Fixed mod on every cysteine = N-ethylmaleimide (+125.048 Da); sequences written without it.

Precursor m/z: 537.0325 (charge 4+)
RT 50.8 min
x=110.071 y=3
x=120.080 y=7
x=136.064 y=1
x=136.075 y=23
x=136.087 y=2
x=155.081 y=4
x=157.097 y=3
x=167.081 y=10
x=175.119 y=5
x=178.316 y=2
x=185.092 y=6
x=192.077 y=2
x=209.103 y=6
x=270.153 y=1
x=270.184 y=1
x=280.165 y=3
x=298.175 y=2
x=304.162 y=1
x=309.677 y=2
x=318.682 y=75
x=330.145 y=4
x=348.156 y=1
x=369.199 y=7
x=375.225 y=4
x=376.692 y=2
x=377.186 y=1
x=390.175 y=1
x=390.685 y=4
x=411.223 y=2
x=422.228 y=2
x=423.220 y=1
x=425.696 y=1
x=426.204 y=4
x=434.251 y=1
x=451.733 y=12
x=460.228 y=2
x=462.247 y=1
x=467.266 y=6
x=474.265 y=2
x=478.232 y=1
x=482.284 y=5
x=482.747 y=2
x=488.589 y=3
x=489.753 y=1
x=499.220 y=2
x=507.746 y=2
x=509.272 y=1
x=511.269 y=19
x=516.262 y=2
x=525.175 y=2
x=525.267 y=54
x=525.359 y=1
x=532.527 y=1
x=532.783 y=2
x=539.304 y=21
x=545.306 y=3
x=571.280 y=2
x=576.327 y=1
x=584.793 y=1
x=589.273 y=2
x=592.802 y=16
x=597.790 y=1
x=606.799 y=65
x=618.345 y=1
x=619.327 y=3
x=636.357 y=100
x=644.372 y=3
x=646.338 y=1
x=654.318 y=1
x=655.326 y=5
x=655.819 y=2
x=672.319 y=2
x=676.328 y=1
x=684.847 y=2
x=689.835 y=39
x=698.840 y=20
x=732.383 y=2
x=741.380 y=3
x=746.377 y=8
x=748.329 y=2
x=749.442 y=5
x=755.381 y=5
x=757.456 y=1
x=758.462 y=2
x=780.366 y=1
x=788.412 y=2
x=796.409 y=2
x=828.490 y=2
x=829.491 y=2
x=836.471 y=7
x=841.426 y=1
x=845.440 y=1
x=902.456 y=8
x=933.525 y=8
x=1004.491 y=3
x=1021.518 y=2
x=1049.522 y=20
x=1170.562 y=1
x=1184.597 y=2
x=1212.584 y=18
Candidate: AHGRPTPAGGFYPSLPGLGHR
Confidence: high, 99%
Alternative assignments: none in contention
Modifications: none
Molecular formula: C97H145N31O25
Theoretical neutral mass: 2144.1028 Da
Error: -0.9 ppm
Cleavages seen: 15 of 20
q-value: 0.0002
Fragment assignments:
| m/z | ion |
|---|---|
| 110.071 | H immonium |
| 120.080 | F immonium |
| 136.075 | Y immonium |
| 155.081 | int PG |
| 157.097 | int PS-CO |
| 167.081 | int PS-H2O |
| 175.119 | y1 |
| 185.092 | int PS |
| 209.103 | b2 |
| 270.153 | y5++ |
| 280.165 | int PSL-H2O |
| 298.175 | int PSL |
| 318.682 | y6++ |
| 330.145 | int YPS-H2O |
| 348.156 | int YPS |
| 369.199 | y3 |
| 375.225 | y7++ |
| 422.228 | b4 |
| 423.220 | b9++ |
| 451.733 | b10++ |
| 462.247 | int PGLGH |
| 467.266 | y9++ |
| 482.284 | y4 |
| 509.272 | y15+++ |
| 516.262 | b11-H2O++ |
| 525.267 | b11++ |
| 532.527 | p-H2O++++ |
| 532.783 | p-NH3++++ |
| 539.304 | y5 |
| 597.790 | b12-H2O++ |
| 606.799 | b12++ |
| 619.327 | y6-NH3 |
| 636.357 | y6 |
| 646.338 | y19+++ |
| 655.326 | b13++ |
| 689.835 | b14-H2O++ |
| 698.840 | b14++ |
| 746.377 | b15-H2O++ |
| 749.442 | y7 |
| 755.381 | b15++ |
| 788.412 | b8 |
| 836.471 | y8 |
| 845.440 | b9 |
| 902.456 | b10 |
| 933.525 | y9 |
| 1049.522 | b11 |
| 1184.597 | a12 |
| 1212.584 | b12 |

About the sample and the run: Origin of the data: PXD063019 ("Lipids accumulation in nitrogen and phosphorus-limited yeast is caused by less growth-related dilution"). Organisms in this study: Yarrowia lipolytica and Rhodotorula toruloides. The sample: strain: IFO0880; material: cells; method: label-free data-dependent acquisition, Orbitrap Fusion Lumos. The protease used was trypsin. Acquired with HCD fragmentation.